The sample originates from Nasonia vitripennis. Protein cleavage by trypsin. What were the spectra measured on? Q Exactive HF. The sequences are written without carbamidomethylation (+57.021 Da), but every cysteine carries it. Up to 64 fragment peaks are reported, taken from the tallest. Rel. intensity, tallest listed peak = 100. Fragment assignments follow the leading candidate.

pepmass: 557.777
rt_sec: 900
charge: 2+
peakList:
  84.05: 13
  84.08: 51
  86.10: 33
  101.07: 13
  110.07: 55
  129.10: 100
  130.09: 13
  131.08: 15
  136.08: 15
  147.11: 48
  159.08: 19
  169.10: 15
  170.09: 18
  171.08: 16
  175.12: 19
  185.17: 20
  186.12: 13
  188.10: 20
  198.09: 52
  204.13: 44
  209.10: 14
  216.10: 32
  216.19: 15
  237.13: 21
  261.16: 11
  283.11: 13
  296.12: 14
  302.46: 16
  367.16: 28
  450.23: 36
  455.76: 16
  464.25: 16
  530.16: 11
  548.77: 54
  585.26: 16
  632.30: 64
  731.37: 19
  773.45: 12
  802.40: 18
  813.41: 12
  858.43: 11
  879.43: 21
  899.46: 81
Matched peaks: 84.05 is Imm-E-18, 101.07 is a1, 175.12 is y1, 188.10 is a2, 198.09 is b2-18, 216.10 is b2, 296.12 is b3-17, 367.16 is b4-17, 450.23 is y9^2, 548.77 is precursor-18^2, 632.30 is y6, 731.37 is y7, 802.40 is y8, 899.46 is y9
Plausible peptides:
* QSPAVESSGPR (prob. 99%)
Modifications: none | Matched intensity: 41% | Backbone bonds with an ion: 5 of 10 | Residues the ladder does not order: Q1-S2, E6-P10